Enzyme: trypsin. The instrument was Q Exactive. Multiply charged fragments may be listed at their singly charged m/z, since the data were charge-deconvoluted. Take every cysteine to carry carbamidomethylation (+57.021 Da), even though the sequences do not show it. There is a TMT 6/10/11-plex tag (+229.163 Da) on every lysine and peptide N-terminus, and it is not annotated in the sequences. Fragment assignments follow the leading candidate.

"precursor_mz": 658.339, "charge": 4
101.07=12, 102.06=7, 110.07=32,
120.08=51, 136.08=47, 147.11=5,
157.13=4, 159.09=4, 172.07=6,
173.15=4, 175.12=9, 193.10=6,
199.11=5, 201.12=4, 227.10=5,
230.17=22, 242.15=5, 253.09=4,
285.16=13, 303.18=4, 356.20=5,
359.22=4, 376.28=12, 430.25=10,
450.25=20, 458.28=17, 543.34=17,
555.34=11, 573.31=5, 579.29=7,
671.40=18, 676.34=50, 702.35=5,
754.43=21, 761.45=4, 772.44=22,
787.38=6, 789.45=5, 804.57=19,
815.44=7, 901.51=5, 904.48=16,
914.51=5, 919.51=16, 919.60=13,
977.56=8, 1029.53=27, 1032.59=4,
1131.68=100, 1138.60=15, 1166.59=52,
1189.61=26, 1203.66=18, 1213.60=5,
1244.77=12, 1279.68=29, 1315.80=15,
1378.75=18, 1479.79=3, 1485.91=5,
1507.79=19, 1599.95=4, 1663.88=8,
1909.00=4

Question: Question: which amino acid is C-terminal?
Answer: Arginine (R)

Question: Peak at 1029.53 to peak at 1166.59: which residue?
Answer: The observed gap, 137.06, agrees with the residue mass of histidine (H), 137.06.

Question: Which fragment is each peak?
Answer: [(175.12, "y1+ +R"), (303.18, "y3+ +GA"), (450.25, "y4+ +F"), (579.29, "y5+ +E"), (676.34, "y6+ +P"), (458.28, "b2+ +LD"), (573.31, "b3+ +D"), (702.35, "b4+ +E"), (815.44, "b5+ +L"), (914.51, "b6+ +V"), (1029.53, "b7+ +D"), (1166.59, "b8+ +H"), (1279.68, "b9+ +L"), (1378.75, "b10+ +V"), (1507.79, "b11+ +E"), (1663.88, "b13+ +VG"), (787.38, "y7-NH3+"), (1138.60, "a8+"), (1479.79, "a11+"), (199.11, "internal PE-CO"), (227.10, "internal PE"), (253.09, "internal DH"), (101.07, "Q immonium"), (102.06, "E immonium"), (110.07, "H immonium"), (120.08, "F immonium"), (136.08, "Y immonium"), (230.17, "whole tag")]

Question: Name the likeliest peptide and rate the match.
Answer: LDDELVDHLVEVGYQPEFGAR [99%]

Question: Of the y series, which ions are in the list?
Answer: y1, y3, y4, y5 and y6.

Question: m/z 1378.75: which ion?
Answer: The ion b10+ accounts for m/z 1378.75: the first 10 residues (LDDELVDHLV), charge 1+.

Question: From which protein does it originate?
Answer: ATP-dependent Clp protease ATP-binding subunit (clpC2, Q0K1F3), residues 827 to 847.